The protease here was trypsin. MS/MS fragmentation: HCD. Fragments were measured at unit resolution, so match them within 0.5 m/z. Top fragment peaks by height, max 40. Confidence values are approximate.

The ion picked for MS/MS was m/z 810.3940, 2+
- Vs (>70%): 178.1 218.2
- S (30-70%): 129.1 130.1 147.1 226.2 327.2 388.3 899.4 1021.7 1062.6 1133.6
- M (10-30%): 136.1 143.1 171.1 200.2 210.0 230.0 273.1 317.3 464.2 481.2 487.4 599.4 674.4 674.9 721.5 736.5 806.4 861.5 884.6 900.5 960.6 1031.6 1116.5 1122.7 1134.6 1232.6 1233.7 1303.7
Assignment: [Carbamyl]-DNPQTHYYAVAVAK
Confidence: 80%
Neutral mass: 1618.773 Da
What each peak is: 129.1 y1-H2O | 136.1 imm. Y | 147.1 y1 | 200.2 y2-H2O | 218.2 y2 | 273.1 b2 | 317.3 y3 | 388.3 y4 | 481.2 b4-NH3 | 487.4 y5 | 599.4 b5 | 674.4 y12++ | 721.5 y7 | 736.5 b6 | 884.6 y8 | 899.4 b7 | 900.5 b7 13C | 1021.7 y9 | 1062.6 b8 | 1116.5 b9-NH3 | 1122.7 y10 | 1133.6 b9 | 1134.6 b9 13C | 1232.6 b10 | 1303.7 b11